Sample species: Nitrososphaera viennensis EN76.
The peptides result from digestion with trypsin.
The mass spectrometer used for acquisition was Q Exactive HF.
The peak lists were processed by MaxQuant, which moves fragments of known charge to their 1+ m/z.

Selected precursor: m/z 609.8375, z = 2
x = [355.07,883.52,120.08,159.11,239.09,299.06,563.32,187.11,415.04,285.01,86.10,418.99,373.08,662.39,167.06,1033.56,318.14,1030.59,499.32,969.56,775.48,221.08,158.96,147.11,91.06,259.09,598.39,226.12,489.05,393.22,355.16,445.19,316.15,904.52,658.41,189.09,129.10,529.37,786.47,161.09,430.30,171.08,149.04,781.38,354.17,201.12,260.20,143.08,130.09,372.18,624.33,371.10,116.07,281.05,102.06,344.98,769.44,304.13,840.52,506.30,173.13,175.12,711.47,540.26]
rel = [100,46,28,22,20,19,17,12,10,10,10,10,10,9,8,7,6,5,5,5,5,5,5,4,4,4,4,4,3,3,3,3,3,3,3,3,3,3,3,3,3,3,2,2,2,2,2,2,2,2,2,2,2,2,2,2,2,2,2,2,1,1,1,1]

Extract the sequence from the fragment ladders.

Precursor at m/z 609.8375 and 2+, hence neutral mass 1217.660 Da.

The y series goes from the C-terminus, and its starting value is water plus a proton (19.018):
y1 147.11: +128.09 = K
y2 260.20: +113.09 = L/I
y4 430.30: +170.10 = a gap (could be A + V, or G + L/I, in either order)
y5 529.37: +99.07 = V
y6 658.41: +129.04 = E
y7 786.47: +128.06 = Q
y8 883.52: +97.05 = P
y9 1030.59: +147.07 = F
The gap from the last y ion to the whole peptide (MH+) is 188.08, which corresponds to a gap (could be G + M, or S + T, in either order)

Result: <gap 188.08>FPQEV<gap 170.10>LK, incomplete where a mass is shown. I and L are not distinguished.

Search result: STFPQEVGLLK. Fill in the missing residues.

188.08 Da is ST, whose residues add up to 188.080.
170.10 Da is GL, whose residues add up to 170.106.
Calculated mass 1217.666 Da; observed 1217.660 Da.

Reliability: 99%
Fragment annotation:
ion	m/z
y1+	147.11
y2+	260.20
y4+	430.30
y5+	529.37
y6+	658.41
y7+	786.47
y8+	883.52
y9+	1030.59
b2+	189.09
y1-H2O+	129.10
y1-NH3+	130.09
y7-NH3+	769.44
b2-H2O+	171.08
b3-H2O+	318.14
a2+	161.09
internal PQE	355.16
internal PQEVGL	624.33
imm. L/I	86.10
imm. E	102.06
imm. F	120.08